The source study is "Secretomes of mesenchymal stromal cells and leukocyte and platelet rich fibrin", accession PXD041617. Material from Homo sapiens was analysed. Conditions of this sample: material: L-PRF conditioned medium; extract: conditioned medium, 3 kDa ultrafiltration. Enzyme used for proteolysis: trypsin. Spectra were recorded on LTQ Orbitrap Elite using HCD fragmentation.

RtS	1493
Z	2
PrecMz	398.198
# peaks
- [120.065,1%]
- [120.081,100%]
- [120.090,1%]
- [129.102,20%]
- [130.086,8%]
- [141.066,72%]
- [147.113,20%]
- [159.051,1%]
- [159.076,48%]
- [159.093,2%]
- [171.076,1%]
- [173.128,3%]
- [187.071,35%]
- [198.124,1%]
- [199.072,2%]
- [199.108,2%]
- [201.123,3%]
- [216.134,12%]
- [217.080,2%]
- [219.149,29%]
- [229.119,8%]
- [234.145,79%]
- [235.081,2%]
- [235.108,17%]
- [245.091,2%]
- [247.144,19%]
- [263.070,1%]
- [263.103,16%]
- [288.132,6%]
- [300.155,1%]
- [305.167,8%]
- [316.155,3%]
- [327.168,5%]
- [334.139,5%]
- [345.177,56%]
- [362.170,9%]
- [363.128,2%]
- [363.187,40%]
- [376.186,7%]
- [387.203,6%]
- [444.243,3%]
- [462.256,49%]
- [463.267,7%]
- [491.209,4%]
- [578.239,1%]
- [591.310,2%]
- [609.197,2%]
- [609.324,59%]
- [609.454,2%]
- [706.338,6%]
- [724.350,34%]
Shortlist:
#1 ADFVESK: near certain
Formula: C35H54N8O13 | Theoretical neutral mass: 794.3810 Da | Share of listed intensity explained: 85% | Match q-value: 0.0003 | Organism: Homo sapiens | Peptide ends: one end was not made by the enzyme | Stretches of unproven order: none
What each peak is:
120.081: F immonium
234.145: y2
609.324: y5
345.177: y3-H2O
462.256: y4
159.076: a2
363.187: y3
187.071: b2
724.350: y6
219.149: internal FV-CO
147.113: y1
129.102: y1-H2O
247.144: internal FV
235.108: internal DF-CO
263.103: internal DF
216.134: y2-H2O
362.170: internal DFV
229.119: internal VE
130.086: y1-NH3
305.167: y5++
376.186: internal FVE
706.338: y6-H2O
334.139: b3
444.243: y4-H2O
201.123: internal VE-CO
591.310: y5-H2O
199.072: internal ES-H2O
217.080: internal ES